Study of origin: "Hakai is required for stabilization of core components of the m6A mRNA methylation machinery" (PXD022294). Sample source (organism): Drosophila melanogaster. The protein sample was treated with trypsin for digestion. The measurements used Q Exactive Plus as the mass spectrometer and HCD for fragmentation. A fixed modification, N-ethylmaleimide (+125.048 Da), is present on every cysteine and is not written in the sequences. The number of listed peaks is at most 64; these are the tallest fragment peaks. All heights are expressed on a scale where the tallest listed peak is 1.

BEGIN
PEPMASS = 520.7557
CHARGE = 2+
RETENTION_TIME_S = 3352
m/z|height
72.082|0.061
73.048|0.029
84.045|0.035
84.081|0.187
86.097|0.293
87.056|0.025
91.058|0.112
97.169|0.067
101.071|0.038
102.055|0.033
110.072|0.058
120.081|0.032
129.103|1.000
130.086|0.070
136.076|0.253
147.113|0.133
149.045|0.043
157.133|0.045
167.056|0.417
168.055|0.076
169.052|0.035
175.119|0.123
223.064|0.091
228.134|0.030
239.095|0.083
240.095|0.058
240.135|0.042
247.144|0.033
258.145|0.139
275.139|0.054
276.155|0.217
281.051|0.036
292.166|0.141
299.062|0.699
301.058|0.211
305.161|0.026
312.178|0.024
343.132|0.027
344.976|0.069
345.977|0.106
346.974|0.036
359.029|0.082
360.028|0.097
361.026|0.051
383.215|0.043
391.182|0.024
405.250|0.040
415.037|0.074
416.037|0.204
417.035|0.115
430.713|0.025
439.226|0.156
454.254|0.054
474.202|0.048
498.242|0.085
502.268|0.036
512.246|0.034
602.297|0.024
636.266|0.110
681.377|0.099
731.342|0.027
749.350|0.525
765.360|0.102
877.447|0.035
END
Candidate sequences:
1. YKLNMDEK (confident, 99%)
Modified residues: none
Molecular formula: C45H73N11O15S
Calculated mass: 1039.5008 Da
Error: -3.8 ppm
Protein match: ATP-dependent helicase brm (brm, P25439)
Position in protein: 1238-1245
Observed mass: 1039.497 Da
Fragment annotation:
84.045,imm E-H2O
84.081,imm K-NH3
86.097,imm L/I
87.056,imm N
102.055,imm E
129.103,y1-H2O
130.086,y1-NH3
136.076,imm Y
147.113,y1
258.145,y2-H2O
275.139,b2-NH3
276.155,y2
292.166,b2
391.182,y3
405.250,b3
430.713,y7-NH3++
439.226,y7++
474.202,internal LNMD
502.268,b4-NH3
512.246,prec-NH3++
636.266,y5
731.342,y6-H2O
749.350,y6
765.360,b6
877.447,y7